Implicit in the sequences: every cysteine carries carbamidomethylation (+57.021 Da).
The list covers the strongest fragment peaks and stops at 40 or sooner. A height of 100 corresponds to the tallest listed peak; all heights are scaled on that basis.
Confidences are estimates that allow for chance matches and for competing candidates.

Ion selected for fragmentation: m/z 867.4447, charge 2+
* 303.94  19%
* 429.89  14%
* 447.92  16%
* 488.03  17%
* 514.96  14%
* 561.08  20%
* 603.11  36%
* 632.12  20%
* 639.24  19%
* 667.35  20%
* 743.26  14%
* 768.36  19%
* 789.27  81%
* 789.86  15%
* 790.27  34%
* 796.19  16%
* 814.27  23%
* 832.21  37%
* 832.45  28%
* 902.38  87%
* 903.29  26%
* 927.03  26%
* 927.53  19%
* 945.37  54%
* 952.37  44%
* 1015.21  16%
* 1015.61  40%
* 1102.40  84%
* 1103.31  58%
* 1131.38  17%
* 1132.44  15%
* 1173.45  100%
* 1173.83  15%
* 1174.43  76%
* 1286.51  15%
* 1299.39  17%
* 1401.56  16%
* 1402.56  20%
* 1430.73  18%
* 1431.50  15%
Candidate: FGGADIASLLWDAIER (almost certain, 99%)
Modified residues: none
Theoretical neutral mass: 1732.8784 Da
Precursor mass error: -2.1 ppm
Matched intensity: 67%
Backbone bonds with an ion: 10 of 15
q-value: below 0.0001
Neutral mass: 1732.875 Da
Order taken from the database: F1-A4, A13-I14, E15-R16
Peak assignments: y2 (303.94), b5-H2O (429.89), b5 (447.92), y4 (488.03), b6 (561.08), y5 (603.11), b7 (632.12), y6 (789.27), b9-H2O (814.27), b9 (832.21), y7 (902.38), y7 M+1 (903.29), b10 (945.37), y8 (1015.61), y9 (1102.40), y9 M+1 (1103.31), b11 (1131.38), b11 M+1 (1132.44), y10 (1173.45), y11 (1286.51), b13-H2O (1299.39), y12 (1401.56), a14 (1402.56)

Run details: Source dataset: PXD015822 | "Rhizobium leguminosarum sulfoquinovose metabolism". Sample species: Rhizobium cf. leguminosarum. Conditions of this sample: material: whole cell lysate; treatment: sulfoquinovose. Digest: trypsin. Recorded with CID fragmentation (instrument: LTQ Orbitrap Elite). Fragment masses are of low resolution, good to about 0.5 m/z.